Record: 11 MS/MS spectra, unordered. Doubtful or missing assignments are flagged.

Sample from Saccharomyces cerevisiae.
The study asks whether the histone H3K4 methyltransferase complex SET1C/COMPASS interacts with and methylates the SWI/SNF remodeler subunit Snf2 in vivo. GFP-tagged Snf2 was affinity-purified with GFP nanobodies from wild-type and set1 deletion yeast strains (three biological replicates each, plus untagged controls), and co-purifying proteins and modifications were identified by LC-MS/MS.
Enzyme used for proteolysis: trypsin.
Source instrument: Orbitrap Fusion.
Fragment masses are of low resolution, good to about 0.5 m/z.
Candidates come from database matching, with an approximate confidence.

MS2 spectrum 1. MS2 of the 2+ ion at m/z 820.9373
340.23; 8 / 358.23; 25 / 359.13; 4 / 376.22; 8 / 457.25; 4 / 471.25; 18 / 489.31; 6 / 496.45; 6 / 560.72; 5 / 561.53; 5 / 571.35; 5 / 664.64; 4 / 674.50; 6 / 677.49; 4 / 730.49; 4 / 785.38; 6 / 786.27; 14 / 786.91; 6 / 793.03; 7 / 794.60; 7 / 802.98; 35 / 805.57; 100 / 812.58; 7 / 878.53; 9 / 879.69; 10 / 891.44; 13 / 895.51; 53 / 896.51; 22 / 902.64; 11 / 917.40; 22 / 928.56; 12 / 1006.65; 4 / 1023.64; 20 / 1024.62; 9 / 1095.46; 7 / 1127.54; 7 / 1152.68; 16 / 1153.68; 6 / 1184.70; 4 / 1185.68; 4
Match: (fo)-LFSLEKPNLNYFK (0.65); or LFS(fo)LEKPNLNYFK (0.20); or something unlisted (0.15)
Localization is not certain.
Protein: SWI/SNF chromatin-remodeling complex subunit SWI1 (SWI1, P09547); Neutral mass: 1639.860 Da
What each peak is for the first candidate:
457.25: y3 +YFK
571.35: y4 +N
895.51: y7 +PNL
1023.64: y8 +K
1152.68: y9 +E
376.22: b3 +(fo)-LFS
489.31: b4 +L
1184.70: b10
878.53: y7-17
1006.65: y8-17
358.23: b3-18
471.25: b4-18
359.13: b3-18 isotope
896.51: y7 isotope
1024.62: y8 isotope
1153.68: y9 isotope
1185.68: b10 isotope

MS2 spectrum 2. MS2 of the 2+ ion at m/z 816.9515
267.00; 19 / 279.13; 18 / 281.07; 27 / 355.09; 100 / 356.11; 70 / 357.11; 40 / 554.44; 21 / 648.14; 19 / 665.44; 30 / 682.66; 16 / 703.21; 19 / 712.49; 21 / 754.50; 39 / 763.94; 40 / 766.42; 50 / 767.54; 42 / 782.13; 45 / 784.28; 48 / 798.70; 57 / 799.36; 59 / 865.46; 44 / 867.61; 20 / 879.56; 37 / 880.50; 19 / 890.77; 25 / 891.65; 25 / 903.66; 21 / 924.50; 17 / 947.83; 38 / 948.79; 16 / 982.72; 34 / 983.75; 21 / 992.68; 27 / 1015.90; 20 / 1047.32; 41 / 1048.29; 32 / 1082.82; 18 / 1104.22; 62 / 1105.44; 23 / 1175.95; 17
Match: INVQDALLTNQLYK (0.90)
Error: +0.1 ppm; Protein: Transcription regulatory protein SNF2 (SNF2, P22082); Neutral mass: 1631.888 Da
What each peak is:
665.44: y5
766.42: y6 +T
879.56: y7 +L
992.68: y8 +L
754.50: b7
867.61: b8 +L
880.50: y7 isotope

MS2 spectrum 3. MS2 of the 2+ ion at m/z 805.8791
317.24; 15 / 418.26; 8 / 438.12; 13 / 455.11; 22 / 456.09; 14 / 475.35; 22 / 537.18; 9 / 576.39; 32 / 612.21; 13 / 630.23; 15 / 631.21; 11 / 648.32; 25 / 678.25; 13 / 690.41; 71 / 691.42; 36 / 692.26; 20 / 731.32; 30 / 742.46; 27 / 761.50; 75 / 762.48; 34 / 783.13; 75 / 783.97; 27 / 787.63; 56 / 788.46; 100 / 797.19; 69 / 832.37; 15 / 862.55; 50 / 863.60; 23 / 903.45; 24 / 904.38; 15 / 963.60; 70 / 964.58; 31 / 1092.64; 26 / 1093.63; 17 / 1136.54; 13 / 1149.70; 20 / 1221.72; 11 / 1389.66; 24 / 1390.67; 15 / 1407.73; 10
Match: SGSTE(cam)ETTANTGTIGK (0.25); or SGSTEE(cam)TTANTGTIGK (0.20); or (cam)-SGSTEETTANTGTIGK (0.15); or something unlisted (0.40)
Localization is not certain.
Neutral mass: 1609.744 Da
What each peak is for the first candidate:
317.24: y3 +IGK
418.26: y4 +T
475.35: y5 +G
576.39: y6 +T
690.41: y7 +N
761.50: y8 +A
862.55: y9 +T
963.60: y10 +T
1092.64: y11 +E
648.32: b6
1136.54: b11
1407.73: b14 +GTI
630.23: b6-18
731.32: b7-18
832.37: b8-18
903.45: b9-18
1389.66: b14-18
797.19: precursor-18^2+
691.42: y7 isotope
762.48: y8 isotope
863.60: y9 isotope
904.38: b9-18 isotope
964.58: y10 isotope
1093.63: y11 isotope

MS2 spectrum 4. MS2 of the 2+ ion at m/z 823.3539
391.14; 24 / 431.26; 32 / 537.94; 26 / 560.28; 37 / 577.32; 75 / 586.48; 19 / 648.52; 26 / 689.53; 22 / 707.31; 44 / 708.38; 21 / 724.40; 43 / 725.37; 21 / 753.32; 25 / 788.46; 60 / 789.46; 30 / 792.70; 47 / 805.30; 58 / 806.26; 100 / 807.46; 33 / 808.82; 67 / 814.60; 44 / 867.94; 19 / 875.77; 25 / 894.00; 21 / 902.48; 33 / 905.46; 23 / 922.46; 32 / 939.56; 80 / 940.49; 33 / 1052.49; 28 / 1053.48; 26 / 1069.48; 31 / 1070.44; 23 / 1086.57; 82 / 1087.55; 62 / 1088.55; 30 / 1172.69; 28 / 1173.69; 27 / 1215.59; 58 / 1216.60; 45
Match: N(deam)SDLEFNTFWDEK (0.95)
Error: -0.7 ppm; Protein: Actin-like protein ARP9 (ARP9, Q05123); Neutral mass: 1644.693 Da
What each peak is:
391.14: y3 +DEK
577.32: y4 +W
724.40: y5 +F
939.56: y7 +NT
1086.57: y8 +F
1215.59: y9 +E
431.26: b4
560.28: b5 +E
707.31: b6 +F
922.46: b8 +NT
1069.48: b9 +F
905.46: b8-17
1052.49: b9-17
814.60: precursor-18^2+
708.38: b6 isotope
725.37: y5 isotope
940.49: y7 isotope
1070.44: b9 isotope
1087.55: y8 isotope
1216.60: y9 isotope

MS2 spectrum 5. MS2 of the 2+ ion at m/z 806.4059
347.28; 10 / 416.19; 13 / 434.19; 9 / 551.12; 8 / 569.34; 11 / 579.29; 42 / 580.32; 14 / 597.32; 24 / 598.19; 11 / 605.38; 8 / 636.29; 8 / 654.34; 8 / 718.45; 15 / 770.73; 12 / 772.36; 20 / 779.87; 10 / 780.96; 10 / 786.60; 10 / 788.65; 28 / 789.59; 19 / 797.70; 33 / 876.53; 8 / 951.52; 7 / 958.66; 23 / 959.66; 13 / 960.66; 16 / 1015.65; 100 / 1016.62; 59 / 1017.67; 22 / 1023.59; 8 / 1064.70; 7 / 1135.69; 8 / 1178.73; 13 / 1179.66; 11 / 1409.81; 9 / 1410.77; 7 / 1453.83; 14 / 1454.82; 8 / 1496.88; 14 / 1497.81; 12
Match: (cam)-SSGTSYPDVLKC(cam)LK (0.20); or SSGTSYPDVLK(cam)C(cam)LK (0.10); or something unlisted (0.70)
Localization is not certain.
Neutral mass: 1610.797 Da
What each peak is for the first candidate:
1135.69: y9
951.52: b9
1064.70: b10 +L
797.70: precursor-18^2+

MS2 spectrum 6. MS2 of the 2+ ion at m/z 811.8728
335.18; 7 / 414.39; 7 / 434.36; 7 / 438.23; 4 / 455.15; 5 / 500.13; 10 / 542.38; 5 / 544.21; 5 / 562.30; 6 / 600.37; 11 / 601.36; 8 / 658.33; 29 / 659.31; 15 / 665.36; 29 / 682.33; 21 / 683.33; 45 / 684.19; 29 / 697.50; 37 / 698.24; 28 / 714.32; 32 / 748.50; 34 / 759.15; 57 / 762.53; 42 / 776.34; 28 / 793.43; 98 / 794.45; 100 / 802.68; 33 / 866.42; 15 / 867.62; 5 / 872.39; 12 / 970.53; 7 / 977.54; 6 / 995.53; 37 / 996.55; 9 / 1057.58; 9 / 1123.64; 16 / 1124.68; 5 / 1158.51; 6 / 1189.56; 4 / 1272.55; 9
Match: (fo)-IDNEKEDTSEVSTK (0.80); or something unlisted (0.20)
Neutral mass: 1621.731 Da
What each peak is:
335.18: y3 +STK
434.36: y4 +V
866.42: y8
995.53: y9 +E
1123.64: y10 +K
562.30: y10^2+
500.13: b4
872.39: b7 +KED
1189.56: b10 +TSE
977.54: y9-18
600.37: a5
802.68: precursor-18^2+
867.62: y8 isotope
996.55: y9 isotope
1124.68: y10 isotope

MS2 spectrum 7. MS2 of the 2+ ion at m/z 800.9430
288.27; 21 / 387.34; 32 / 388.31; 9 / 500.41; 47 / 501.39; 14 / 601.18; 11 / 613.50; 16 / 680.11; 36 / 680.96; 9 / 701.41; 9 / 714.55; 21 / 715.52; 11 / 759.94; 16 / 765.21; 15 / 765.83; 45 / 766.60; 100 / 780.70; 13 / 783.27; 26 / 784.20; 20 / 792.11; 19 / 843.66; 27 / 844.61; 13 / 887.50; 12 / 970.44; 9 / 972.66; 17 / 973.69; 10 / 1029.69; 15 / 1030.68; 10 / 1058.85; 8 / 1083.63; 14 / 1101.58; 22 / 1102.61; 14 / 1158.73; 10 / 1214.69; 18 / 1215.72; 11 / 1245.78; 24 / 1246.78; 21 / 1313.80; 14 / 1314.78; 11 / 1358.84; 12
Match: IELSE(cam)EETLLVIR (0.35); or IELSEE(cam)ETLLVIR (0.25); or IELSEEE(cam)TLLVIR (0.15); or something unlisted (0.25)
Localization is not certain.
Neutral mass: 1599.871 Da
What each peak is for the first candidate:
288.27: y2 +IR
387.34: y3 +V
500.41: y4 +L
613.50: y5 +L
714.55: y6 +T
843.66: y7 +E
972.66: y8 +E
1158.73: y9 +E(cam)
1245.78: y10 +S
1358.84: y11 +L
680.11: y11^2+
887.50: b7
1101.58: b9 +TL
1214.69: b10 +L
1313.80: b11 +V
970.44: b8-18
1083.63: b9-18
792.11: precursor-18^2+
388.31: y3 isotope
501.39: y4 isotope
715.52: y6 isotope
844.61: y7 isotope
973.69: y8 isotope
1102.61: b9 isotope
1215.72: b10 isotope
1246.78: y10 isotope
1314.78: b11 isotope

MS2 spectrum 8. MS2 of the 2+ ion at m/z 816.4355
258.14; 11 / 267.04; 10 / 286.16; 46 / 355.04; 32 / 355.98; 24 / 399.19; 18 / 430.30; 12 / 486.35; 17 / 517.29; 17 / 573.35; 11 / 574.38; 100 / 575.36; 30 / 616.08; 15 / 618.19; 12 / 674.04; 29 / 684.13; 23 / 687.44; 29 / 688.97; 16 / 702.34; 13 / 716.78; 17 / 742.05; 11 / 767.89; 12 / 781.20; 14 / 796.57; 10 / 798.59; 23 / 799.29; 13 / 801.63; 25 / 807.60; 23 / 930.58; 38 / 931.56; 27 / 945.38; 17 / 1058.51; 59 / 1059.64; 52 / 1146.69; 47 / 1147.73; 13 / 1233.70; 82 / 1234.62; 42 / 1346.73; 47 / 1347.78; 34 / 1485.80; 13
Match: VWLSSEENIGSGLLK (0.99)
Error: -0.1 ppm; Protein: SWI/SNF chromatin-remodeling complex subunit SWI1 (SWI1, P09547); Neutral mass: 1630.856 Da
What each peak is:
430.30: y4
517.29: y5 +S
574.38: y6 +G
687.44: y7 +I
801.63: y8 +N
930.58: y9 +E
1059.64: y10 +E
1146.69: y11 +S
1233.70: y12 +S
1346.73: y13 +L
674.04: y13^2+
286.16: b2 +VW
399.19: b3 +L
486.35: b4 +S
573.35: b5 +S
702.34: b6 +E
945.38: b8 +EN
1058.51: b9 +I
1485.80: b14
258.14: a2
807.60: precursor-18^2+
575.36: y6 isotope
931.56: y9 isotope
1147.73: y11 isotope
1234.62: y12 isotope
1347.78: y13 isotope

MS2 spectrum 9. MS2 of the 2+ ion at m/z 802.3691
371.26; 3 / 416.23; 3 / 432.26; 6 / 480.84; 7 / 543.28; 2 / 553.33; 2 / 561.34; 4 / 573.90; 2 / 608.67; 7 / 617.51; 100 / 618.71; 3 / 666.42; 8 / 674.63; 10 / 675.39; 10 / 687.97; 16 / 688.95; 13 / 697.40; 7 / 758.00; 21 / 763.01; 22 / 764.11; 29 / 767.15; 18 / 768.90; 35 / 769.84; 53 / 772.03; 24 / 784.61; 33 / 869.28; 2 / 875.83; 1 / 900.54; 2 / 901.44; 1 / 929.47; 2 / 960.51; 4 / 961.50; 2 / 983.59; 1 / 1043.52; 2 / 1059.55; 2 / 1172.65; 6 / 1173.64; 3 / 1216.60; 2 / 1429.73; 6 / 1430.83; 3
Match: (fo)-KVDSGEERNEQER (0.60); or K(fo)VDSGEERNEQER (0.25); or something unlisted (0.15)
Localization is not certain.
Protein: SWI/SNF complex subunit SWI3 (SWI3, P32591); Neutral mass: 1602.724 Da
What each peak is for the first candidate:
432.26: y3 +QER
561.34: y4 +E
675.39: y5 +N
416.23: y6^2+ +R
960.51: y7 +E
480.84: y7^2+
573.90: y9^2+ +GE
617.51: y10^2+ +S
674.63: y11^2+ +D
371.26: b3 +(fo)-KVD
929.47: b8
1043.52: b9 +N
1172.65: b10 +E
543.28: y4-18
1216.60: y10-17
961.50: y7 isotope
1173.64: b10 isotope

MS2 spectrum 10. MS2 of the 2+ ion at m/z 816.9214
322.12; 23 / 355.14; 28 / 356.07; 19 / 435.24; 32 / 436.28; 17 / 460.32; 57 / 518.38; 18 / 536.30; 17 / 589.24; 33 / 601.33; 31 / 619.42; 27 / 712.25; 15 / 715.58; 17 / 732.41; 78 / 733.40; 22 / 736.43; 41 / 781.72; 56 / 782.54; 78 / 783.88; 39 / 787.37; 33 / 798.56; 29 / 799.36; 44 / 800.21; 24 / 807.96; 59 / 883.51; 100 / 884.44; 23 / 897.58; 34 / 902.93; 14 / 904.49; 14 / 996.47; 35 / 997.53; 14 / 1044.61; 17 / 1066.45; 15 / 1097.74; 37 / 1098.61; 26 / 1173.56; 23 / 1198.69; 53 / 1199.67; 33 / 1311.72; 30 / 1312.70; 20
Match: (fo)-GHVITTIFFEPSTR (0.80); or something unlisted (0.20)
Neutral mass: 1631.828 Da
What each peak is:
460.32: y4
589.24: y5 +E
736.43: y6 +F
883.51: y7 +F
996.47: y8 +I
1097.74: y9 +T
1198.69: y10 +T
1311.72: y11 +I
322.12: b3 +(fo)-GHV
435.24: b4 +I
536.30: b5 +T
897.58: b8 +TIF
1044.61: b9 +F
1173.56: b10 +E
518.38: b5-18
619.42: b6-18
807.96: precursor-18^2+
884.44: y7 isotope
997.53: y8 isotope
1098.61: y9 isotope
1199.67: y10 isotope
1312.70: y11 isotope

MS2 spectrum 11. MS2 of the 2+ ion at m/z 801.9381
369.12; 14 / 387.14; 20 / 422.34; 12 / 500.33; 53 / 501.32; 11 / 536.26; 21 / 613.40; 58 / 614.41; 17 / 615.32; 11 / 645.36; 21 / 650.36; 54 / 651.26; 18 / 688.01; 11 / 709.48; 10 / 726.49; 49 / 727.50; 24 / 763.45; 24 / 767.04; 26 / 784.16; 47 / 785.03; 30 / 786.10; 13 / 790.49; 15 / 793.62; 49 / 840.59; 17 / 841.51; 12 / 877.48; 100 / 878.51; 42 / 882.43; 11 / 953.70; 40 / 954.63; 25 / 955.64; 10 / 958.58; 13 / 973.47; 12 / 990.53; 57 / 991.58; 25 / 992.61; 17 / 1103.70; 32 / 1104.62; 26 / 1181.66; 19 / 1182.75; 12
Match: (cam)-LSEIILNINNSTSK (0.70); or something unlisted (0.30)
Neutral mass: 1601.862 Da
What each peak is:
422.34: y4
536.26: y5 +N
650.36: y6 +N
763.45: y7 +I
877.48: y8 +N
990.53: y9 +L
1103.70: y10 +I
387.14: b3 +(cam)-LSE
500.33: b4 +I
613.40: b5 +I
726.49: b6 +L
840.59: b7 +N
953.70: b8 +I
1181.66: b10 +NN
369.12: b3-18
709.48: b6-17
501.32: b4 isotope
614.41: b5 isotope
651.26: y6 isotope
727.50: b6 isotope
841.51: b7 isotope
878.51: y8 isotope
954.63: b8 isotope
991.58: y9 isotope
1104.62: y10 isotope
1182.75: b10 isotope